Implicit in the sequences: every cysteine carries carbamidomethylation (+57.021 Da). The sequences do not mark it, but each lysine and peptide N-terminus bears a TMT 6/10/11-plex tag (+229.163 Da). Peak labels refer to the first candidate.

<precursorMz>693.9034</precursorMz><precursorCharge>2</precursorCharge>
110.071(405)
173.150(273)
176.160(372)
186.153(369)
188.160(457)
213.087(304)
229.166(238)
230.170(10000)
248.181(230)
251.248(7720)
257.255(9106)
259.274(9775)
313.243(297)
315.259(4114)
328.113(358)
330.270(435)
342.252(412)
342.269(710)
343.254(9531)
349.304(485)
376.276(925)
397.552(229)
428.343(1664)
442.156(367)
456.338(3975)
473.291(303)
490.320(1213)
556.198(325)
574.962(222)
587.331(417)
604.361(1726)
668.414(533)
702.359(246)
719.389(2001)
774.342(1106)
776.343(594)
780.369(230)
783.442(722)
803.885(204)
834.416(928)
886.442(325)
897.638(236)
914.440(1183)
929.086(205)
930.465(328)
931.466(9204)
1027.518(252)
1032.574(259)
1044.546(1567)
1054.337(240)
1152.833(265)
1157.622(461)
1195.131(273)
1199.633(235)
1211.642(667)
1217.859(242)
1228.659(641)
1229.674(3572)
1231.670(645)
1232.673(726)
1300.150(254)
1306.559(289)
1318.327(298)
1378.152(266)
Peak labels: y1 +K = 376.276 | y2 +N = 490.320 | y3 +N = 604.361 | y4 +D = 719.389 | y5 +D = 834.416 | y6 +P = 931.466 | y7 +I = 1044.546 | b1 +L = 343.254 | b2 +I = 456.338 | b4 +PD = 668.414 | b5 +D = 783.442 | y2-NH3 = 473.291 | y3-NH3 = 587.331 | y4-NH3 = 702.359 | y6-NH3 = 914.440 | y7-NH3 = 1027.518 | a1 = 315.259 | a2 = 428.343 | int. PD = 213.087 | int. PDD = 328.113 | int. PDDN = 442.156 | int. PDDNN = 556.198 | tag ion = 230.170
Top candidate: LIPDDNNK
Match confidence: near certain
PTMs: only the fixed ones
Theoretical neutral mass: 1385.7920 Da
Intensity explained: 54%
Bonds covered: 7 of 7
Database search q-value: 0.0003
Residues the ladder does not order: none

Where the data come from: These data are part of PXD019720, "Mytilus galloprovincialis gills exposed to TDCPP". The biological material was derived from Mytilus galloprovincialis. Recorded for this sample: run type: fraction series; material: gills; mixed conditions: control, solvent control (acetone) and TDCPP 10 µg/L at 7 and 28 days; extract: high pH reversed-phase peptide fraction; fraction: fraction 4. The peptides come from proteins digested with trypsin. The instrument was LTQ Orbitrap Elite.